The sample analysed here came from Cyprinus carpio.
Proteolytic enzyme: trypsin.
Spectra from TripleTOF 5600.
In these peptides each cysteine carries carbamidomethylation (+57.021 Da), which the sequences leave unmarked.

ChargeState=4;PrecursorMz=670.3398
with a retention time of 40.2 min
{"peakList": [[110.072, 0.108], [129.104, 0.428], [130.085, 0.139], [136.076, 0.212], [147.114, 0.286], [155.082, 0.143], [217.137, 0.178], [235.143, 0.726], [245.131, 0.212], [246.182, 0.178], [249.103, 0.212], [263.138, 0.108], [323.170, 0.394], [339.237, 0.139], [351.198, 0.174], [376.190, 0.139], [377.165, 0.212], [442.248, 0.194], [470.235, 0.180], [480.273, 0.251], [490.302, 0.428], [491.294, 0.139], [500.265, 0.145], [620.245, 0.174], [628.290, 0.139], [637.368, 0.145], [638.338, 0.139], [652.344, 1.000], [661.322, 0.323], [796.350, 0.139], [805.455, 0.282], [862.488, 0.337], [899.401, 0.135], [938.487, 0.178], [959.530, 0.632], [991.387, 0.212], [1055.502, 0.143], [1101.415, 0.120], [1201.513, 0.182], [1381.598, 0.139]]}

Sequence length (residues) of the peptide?
Peptide length = 23 residues.

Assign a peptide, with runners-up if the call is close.
YVQHQQDHESEPLKPGPAFPFVK - secure

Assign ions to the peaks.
{"y(1)+": 147.114, "y(2)+": 246.182, "y(4)+": 490.302, "y(5)+": 637.368, "y(7)+": 805.455, "y(8)+": 862.488, "y(9)+": 959.530, "y(9)++": 480.273, "b(2)+": 263.138, "b(7)+": 899.401, "b(11)+": 1381.598, "b(13)++": 796.350, "y(1)-H2O+": 129.104, "y(1)-NH3+": 130.085, "b(2)-H2O+": 245.131, "a(2)+": 235.143, "PG internal": 155.082, "PGPA internal": 323.170, "PLK internal": 339.237, "imm H": 110.072, "imm Y": 136.076}

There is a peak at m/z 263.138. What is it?
Ion b(2)+ is the peak at m/z 263.138: the first 2 residues (YV), charge 1+.

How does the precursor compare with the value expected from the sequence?
The deviation from the calculated m/z of 670.3395 is +0.5 ppm.

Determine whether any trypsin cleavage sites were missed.
Count: 0.

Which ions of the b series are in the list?
b2, b7, b11 and b13.